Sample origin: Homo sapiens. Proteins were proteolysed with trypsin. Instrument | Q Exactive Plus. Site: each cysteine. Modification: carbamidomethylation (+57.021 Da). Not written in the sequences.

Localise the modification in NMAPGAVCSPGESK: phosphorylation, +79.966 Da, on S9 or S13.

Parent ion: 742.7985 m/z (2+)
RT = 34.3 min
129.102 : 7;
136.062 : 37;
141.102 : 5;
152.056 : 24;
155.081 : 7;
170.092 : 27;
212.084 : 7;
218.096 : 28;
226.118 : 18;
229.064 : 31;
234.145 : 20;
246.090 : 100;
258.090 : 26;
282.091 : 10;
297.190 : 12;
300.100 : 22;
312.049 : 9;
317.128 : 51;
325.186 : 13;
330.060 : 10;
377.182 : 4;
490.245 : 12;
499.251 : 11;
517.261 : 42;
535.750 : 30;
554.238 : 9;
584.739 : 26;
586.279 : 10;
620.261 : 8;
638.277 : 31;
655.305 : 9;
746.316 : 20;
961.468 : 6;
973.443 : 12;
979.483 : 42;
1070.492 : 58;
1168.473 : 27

The signal assigned to y2 at 234.145 and y5 at 517.261 is compatible with S9 and not with S13. Site: S9. Peptide: NMAPGAVCS(+79.97)PGESK.

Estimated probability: 99%
Assigned peaks:
| m/z | ion |
|---|---|
| 234.145 | y2 |
| 517.261 | y5 |
| 1168.473 | y11 |
| 584.739 | y11²⁺ |
| 620.261 | y12²⁺ |
| 246.090 | b2 |
| 317.128 | b3 |
| 129.102 | y1-H2O |
| 499.251 | y5-H2O |
| 586.279 | y6-H3PO4 |
| 746.316 | y7-H3PO4 |
| 973.443 | y10-H3PO4 |
| 1070.492 | y11-H3PO4 |
| 535.750 | y11-H3PO4²⁺ |
| 229.064 | b2-NH3 |
| 300.100 | b3-NH3 |
| 218.096 | a2 |
| 155.081 | PG internal |
| 226.118 | APG internal |
| 325.186 | PGAV internal |